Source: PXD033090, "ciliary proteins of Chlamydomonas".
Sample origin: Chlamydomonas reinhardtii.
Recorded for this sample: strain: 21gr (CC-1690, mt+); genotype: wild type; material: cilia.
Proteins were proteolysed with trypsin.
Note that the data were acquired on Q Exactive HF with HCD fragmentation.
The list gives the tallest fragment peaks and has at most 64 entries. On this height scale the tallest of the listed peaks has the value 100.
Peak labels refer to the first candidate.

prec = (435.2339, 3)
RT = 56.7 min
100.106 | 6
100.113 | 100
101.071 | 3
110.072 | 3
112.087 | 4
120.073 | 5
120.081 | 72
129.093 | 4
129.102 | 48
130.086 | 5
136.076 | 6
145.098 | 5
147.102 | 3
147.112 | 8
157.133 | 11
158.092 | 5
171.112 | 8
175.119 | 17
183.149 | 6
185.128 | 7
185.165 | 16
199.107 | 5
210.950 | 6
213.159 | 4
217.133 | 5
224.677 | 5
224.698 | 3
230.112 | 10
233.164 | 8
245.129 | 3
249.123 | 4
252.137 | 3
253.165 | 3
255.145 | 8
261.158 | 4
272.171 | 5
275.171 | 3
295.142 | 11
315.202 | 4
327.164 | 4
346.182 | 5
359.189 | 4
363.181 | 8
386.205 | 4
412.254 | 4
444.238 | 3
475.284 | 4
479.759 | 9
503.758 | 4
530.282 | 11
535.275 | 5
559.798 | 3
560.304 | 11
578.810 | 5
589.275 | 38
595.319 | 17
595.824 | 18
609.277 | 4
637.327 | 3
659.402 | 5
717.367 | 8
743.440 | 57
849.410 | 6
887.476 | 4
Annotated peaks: 120.081 (immonium F), 589.275 (y5), 175.119 (y1), 295.142 (y5++), 530.282 (y10++), 230.112 (internal TAG), 479.759 (y9++), 363.181 (y3), 717.367 (y6), 578.810 (y11++), 217.133 (a2), 158.092 (y1-NH3), 327.164 (internal PTAG), 887.476 (y8), 112.087 (immonium R-NH3), 359.189 (y6++), 444.238 (y8++), 245.129 (b2)
Peptide candidates:
- FPTAGLKPEGMR: 0.99
Molecular formula: C58H94N16O16S; Mass error: +3.4 ppm; Cleavages seen: 8 of 11; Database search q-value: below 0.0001; Source protein: ABC transporter domain-containing protein (CHLRE_01g034950v5, A0A2K3E754)